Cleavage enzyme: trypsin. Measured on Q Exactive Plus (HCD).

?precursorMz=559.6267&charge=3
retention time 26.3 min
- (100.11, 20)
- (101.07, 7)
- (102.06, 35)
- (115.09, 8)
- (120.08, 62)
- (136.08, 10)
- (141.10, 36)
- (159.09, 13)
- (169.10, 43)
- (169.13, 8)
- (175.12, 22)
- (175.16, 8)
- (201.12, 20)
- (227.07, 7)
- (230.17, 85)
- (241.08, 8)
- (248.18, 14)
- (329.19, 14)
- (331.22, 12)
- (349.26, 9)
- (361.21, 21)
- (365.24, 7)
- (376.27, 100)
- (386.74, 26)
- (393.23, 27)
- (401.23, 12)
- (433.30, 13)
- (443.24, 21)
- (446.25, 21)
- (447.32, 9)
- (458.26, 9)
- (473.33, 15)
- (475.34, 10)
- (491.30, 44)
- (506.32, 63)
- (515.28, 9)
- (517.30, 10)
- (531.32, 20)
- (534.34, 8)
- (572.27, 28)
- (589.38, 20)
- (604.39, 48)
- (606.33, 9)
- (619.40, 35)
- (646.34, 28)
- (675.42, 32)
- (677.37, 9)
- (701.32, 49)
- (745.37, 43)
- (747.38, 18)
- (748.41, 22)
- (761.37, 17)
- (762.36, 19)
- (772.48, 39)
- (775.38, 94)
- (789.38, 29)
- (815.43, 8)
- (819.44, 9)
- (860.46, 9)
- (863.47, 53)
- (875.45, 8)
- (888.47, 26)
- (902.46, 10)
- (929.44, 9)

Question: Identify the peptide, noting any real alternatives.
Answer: [TMT6plex]-YLIEDIEENGPR
Posterior probability: 0.99
Close rivals: none

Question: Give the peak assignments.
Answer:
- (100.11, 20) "none"
- (101.07, 7) "none"
- (102.06, 35) "imm. E"
- (115.09, 8) "none"
- (120.08, 62) "none"
- (136.08, 10) "imm. Y"
- (141.10, 36) "none"
- (159.09, 13) "none"
- (169.10, 43) "none"
- (169.13, 8) "none"
- (175.12, 22) "y1"
- (175.16, 8) "none"
- (201.12, 20) "none"
- (227.07, 7) "none"
- (230.17, 85) "whole tag"
- (241.08, 8) "none"
- (248.18, 14) "none"
- (329.19, 14) "y3"
- (331.22, 12) "none"
- (349.26, 9) "none"
- (361.21, 21) "none"
- (365.24, 7) "a1"
- (376.27, 100) "none"
- (386.74, 26) "none"
- (393.23, 27) "b1"
- (401.23, 12) "none"
- (433.30, 13) "none"
- (443.24, 21) "y4"
- (446.25, 21) "none"
- (447.32, 9) "none"
- (458.26, 9) "none"
- (473.33, 15) "none"
- (475.34, 10) "none"
- (491.30, 44) "none"
- (506.32, 63) "b2"
- (515.28, 9) "none"
- (517.30, 10) "none"
- (531.32, 20) "none"
- (534.34, 8) "none"
- (572.27, 28) "y5"
- (589.38, 20) "none"
- (604.39, 48) "none"
- (606.33, 9) "none"
- (619.40, 35) "b3"
- (646.34, 28) "none"
- (675.42, 32) "none"
- (677.37, 9) "none"
- (701.32, 49) "y6"
- (745.37, 43) "none"
- (747.38, 18) "none"
- (748.41, 22) "none"
- (761.37, 17) "none"
- (762.36, 19) "none"
- (772.48, 39) "none"
- (775.38, 94) "none"
- (789.38, 29) "none"
- (815.43, 8) "none"
- (819.44, 9) "none"
- (860.46, 9) "none"
- (863.47, 53) "b5"
- (875.45, 8) "none"
- (888.47, 26) "none"
- (902.46, 10) "none"
- (929.44, 9) "none"

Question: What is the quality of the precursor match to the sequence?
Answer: Compared with the calculated m/z (559.6279), the error amounts to -2.2 ppm.

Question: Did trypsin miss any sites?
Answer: None.

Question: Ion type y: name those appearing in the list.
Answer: y1, y3, y4, y5 and y6.